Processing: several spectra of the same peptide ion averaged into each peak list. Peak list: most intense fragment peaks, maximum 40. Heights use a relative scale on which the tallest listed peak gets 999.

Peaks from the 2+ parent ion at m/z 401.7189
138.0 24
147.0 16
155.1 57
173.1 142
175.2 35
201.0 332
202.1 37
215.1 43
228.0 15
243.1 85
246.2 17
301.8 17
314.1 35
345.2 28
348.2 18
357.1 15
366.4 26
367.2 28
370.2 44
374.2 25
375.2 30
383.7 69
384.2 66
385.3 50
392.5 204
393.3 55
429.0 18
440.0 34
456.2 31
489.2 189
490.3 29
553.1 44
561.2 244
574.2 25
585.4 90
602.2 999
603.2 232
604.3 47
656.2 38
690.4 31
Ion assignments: 147.0 is y1 +K, 246.2 is y2 +V, 374.2 is y3 +Q, 489.2 is y4 +D, 602.2 is y5 +I, 201.0 is b2 +AE, 314.1 is b3 +I, 656.2 is b6 +DQV, 173.1 is a2, 392.5 is precursor-18^2, 490.3 is y4+i, 603.2 is y5+i
Suggested sequence: AEIDQVK
Probability correct: 99%
Competing matches: -
Modified residues: none
Calculated mass: 801.4232 Da
Intensity explained: 63%
Cleavages seen: 5 of 6
Protein's organism: Escherichia coli
Order not shown by the fragments: A1-E2

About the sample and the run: The sample under study is from Escherichia coli. Precursor fragmentation: CID. Expect fragment mass errors of up to 0.5 m/z.